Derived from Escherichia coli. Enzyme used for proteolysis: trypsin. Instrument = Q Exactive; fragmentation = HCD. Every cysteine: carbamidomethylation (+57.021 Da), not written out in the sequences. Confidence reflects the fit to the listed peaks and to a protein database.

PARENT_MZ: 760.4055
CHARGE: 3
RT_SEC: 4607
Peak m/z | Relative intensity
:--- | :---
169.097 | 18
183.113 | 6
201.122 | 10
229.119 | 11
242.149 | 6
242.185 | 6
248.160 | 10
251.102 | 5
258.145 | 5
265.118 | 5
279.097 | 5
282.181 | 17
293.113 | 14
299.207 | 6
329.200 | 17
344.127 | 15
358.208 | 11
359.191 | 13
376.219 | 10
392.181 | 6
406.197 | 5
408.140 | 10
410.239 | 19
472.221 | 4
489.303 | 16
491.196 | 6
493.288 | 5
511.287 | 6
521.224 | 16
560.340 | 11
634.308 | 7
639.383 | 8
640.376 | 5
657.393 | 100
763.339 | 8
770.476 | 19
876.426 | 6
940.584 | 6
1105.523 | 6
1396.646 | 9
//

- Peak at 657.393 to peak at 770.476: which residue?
  The two peaks differ by 113.083; this matches leucine or isoleucine (L/I), residue mass 113.084.

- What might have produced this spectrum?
  LDYELKPMDFSGIIPALQTK
Match confidence: 99%

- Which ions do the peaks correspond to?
  internal PA 169.097, a2 201.122, b2 229.119, internal LQ 242.149, internal LK 242.185, y2 248.160, internal DY-CO 251.102, internal SGI 258.145, internal YE-CO 265.118, internal DY 279.097, internal IPA 282.181, internal YE 293.113, y6++ 329.200, internal PMD 344.127, y3-H2O 358.208, y3-NH3 359.191, y3 376.219, b3 392.181, internal YEL 406.197, internal DYE 408.140, internal PALQ 410.239, internal KPMD 472.221, y4 489.303, internal PMDF 491.196, internal PALQT 511.287, b4 521.224, y5 560.340, b5 634.308, y6-H2O 639.383, y6 657.393, y7 770.476, y9 940.584, b9 1105.523, b12 1396.646

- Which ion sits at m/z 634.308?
  That's b5 at m/z 634.308, in other words the first 5 residues (LDYEL), charge 1+.

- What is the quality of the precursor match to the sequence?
  The deviation from the calculated m/z of 760.4046 is +1.2 ppm.